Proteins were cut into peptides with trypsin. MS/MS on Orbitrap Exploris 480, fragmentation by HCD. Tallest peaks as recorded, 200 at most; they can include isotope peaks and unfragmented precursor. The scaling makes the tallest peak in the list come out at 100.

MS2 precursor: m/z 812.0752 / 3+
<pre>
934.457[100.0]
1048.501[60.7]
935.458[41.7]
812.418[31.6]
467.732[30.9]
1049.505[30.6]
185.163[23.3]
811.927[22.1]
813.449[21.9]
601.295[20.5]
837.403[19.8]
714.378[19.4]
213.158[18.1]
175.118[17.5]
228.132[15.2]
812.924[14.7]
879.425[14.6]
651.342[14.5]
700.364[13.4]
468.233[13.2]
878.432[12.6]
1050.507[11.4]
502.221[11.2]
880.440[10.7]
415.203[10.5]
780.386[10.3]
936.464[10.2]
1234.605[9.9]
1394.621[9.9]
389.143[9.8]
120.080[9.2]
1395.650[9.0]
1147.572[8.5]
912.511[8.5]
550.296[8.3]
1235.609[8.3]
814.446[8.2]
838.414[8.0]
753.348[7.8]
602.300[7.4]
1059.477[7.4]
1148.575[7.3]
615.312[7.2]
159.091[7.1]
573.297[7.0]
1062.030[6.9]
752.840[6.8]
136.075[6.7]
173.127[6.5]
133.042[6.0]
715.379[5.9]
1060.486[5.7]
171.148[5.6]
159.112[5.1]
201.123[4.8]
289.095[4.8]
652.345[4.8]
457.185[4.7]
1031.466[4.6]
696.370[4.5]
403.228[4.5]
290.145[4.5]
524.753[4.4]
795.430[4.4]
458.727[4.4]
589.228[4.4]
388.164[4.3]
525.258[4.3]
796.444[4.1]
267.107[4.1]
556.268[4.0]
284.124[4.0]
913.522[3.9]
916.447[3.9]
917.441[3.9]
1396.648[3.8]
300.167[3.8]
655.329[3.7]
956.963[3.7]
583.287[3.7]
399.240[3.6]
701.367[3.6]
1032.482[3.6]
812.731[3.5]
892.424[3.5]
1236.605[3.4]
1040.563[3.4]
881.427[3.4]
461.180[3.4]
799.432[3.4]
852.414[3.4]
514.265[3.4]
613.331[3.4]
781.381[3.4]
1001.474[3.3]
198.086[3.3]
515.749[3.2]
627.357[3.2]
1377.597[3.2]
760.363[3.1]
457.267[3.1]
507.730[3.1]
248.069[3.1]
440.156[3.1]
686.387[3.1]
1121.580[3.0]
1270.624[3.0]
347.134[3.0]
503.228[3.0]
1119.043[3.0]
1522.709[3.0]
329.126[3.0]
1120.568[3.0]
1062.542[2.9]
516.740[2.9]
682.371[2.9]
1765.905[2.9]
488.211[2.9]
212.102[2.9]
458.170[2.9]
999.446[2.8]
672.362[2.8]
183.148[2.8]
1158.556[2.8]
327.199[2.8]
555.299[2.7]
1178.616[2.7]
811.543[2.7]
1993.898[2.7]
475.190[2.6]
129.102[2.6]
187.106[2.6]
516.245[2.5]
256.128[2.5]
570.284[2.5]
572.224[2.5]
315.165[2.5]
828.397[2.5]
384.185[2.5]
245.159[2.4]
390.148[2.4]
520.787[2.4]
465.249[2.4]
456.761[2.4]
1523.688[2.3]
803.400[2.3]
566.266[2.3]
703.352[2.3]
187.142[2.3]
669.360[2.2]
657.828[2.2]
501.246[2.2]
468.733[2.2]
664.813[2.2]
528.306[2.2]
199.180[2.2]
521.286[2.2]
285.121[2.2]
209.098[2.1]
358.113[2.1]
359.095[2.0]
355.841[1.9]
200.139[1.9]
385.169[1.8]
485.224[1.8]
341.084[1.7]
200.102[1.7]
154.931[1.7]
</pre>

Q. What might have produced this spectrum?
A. VLSDWLVVQC(cam)SVNPGETFLDR
Probability correct: 99%

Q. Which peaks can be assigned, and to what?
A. 934.457 y8 | 1048.501 y9 | 935.458 y8 13C | 467.732 y8^2 | 1049.505 y9 13C | 185.163 a2 | 601.295 b5 | 837.403 y7 | 714.378 b6 | 213.158 b2 | 175.118 y1 | 228.132 VQ internal | 651.342 y5 | 468.233 y8^2 13C | 1050.507 y9 13C2 | 780.386 y6 | 936.464 y8 13C2 | 1234.605 y11 | 1394.621 y12 | 389.143 SDW internal | 120.080 immonium F | 1147.572 y10 | 912.511 b8 | 550.296 y4 | 1235.609 y11 13C | 753.348 y13-18^2 13C | 602.300 b5 13C | 1148.575 y10 13C | 159.091 immonium W | 573.297 a5 | 752.840 y13-18^2 | 173.127 LS-28 internal | 133.042 immonium C(cam) | 715.379 b6 13C | 159.112 SV-28 internal | 201.123 LS internal | 289.095 QC(cam) internal | 652.345 y5 13C | 1031.466 y9-17 | 696.370 b6-18 | 403.228 y3 | 290.145 y2 | 524.753 y9^2 | 795.430 b7-18 | 458.727 y8-18^2 | 388.164 VQC(cam) internal | 525.258 y9^2 13C | 284.124 PGE internal | 913.522 b8 13C | 916.447 y8-18 | 300.167 WL internal | 583.287 b5-18 | 399.240 WLV internal | 1236.605 y11 13C2 | 1040.563 b9 | 461.180 C(cam)SVN internal | 514.265 DWLV internal | 515.749 y9-18^2 | 1377.597 y12-17 | 248.069 C(cam)S internal | 686.387 a6 | 347.134 C(cam)SV internal | 329.126 C(cam)SV-18 internal | 212.102 NP internal | 327.199 VVQ internal | 187.106 SV internal | 516.245 y9-18^2 13C | 390.148 SDW internal 13C | 468.733 y8^2 13C2 | 200.139 VQ-28 internal | 385.169 PGET internal

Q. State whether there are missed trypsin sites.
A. Zero.

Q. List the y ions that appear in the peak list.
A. y1, y2, y3, y4, y5, y6, y7, y8, y9, y10, y11 and y12.